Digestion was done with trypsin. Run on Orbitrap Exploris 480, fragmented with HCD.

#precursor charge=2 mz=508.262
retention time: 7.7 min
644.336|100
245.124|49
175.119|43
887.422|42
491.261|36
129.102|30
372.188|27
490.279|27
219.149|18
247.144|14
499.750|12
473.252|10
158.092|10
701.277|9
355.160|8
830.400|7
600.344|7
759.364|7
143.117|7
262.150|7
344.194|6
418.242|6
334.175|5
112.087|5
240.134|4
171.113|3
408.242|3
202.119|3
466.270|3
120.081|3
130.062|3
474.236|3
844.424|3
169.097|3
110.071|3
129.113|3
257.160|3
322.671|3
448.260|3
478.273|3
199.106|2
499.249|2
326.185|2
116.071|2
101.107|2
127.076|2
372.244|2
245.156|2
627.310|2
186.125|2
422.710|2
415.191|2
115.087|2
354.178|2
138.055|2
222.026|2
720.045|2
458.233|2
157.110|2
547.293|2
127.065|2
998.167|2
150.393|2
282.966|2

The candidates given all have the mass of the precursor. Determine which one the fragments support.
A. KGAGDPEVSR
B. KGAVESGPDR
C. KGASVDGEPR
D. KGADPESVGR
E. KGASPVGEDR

D, which is KGADPESVGR.

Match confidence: 0.99
Explained peaks:
644.336: y(6)
175.119: y(1)
887.422: y(9)
372.188: b(4)
499.750: parent-NH3^2
158.092: y(1)-NH3
355.160: b(4)-NH3
830.400: y(8)
759.364: y(7)
344.194: a(4)
418.242: y(4)
112.087: R-NH3 immonium
240.134: b(3)-NH3
169.097: b(2)-NH3
129.113: R immonium
257.160: b(3)
322.671: y(6)^2
101.107: a(1)
627.310: y(6)-NH3
186.125: b(2)
354.178: b(4)-H2O
157.110: y(1)-H2O